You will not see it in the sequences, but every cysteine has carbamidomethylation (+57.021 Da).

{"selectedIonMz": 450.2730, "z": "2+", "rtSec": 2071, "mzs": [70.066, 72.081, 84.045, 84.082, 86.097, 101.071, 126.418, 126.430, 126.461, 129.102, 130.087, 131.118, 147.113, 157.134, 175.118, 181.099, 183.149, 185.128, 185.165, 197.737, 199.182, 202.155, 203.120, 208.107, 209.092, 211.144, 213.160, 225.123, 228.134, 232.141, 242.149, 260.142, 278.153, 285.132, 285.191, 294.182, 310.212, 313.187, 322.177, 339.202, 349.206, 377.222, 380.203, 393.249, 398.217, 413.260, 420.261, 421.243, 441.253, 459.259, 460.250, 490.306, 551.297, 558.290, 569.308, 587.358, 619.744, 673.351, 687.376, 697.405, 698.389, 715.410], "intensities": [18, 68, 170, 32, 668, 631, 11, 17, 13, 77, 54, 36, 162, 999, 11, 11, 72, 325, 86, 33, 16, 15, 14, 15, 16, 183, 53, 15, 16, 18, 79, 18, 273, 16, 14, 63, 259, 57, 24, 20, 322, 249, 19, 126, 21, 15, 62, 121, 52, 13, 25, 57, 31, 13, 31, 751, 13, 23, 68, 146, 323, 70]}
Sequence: ALQPIVMK
Reliability: high, 99%
PTMs: none; Chemical formula: C41H74N10O10S; Calculated monoisotopic mass: 898.5310 Da; Error: +0.5 ppm; Explained intensity: 81%; Backbone bonds with an ion: 6 of 7; Protein match: 1,3-beta-glucanosyltransferase (SMACR_05105, A0A8S8ZMX4); Protein positions: 21-28; Protein's organism: Sordaria macrospora; Measured neutral mass: 898.531 Da
Annotated peaks:
70.066: Imm-P
72.081: Imm-V
84.045: Imm-Q-NH3
84.082: Imm-K-NH3
86.097: Imm-L/I
101.071: Imm-Q
129.102: y1-H2O+
130.087: y1-NH3+
147.113: y1+
157.134: a2+
183.149: internal PI-CO
185.128: b2+
185.165: internal IV-CO
211.144: internal PI
213.160: internal IV
242.149: internal LQ
260.142: y2-H2O+
278.153: y2+
285.191: a3+
294.182: y5++
310.212: internal PIV
313.187: b3+
339.202: internal LQP
377.222: y3+
441.253: internal PIVM
490.306: y4+
587.358: y5+
698.389: y6-NH3+
715.410: y6+

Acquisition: The biological material was derived from Sordaria macrospora. Sample details: strain: R19027 (wild type); genotype: wild type; genome: PRJNA391581; material: mycelium; time: 7 days; medium: BMM liquid medium; method: trypsin digestion, pH 8. The peptides result from digestion with trypsin.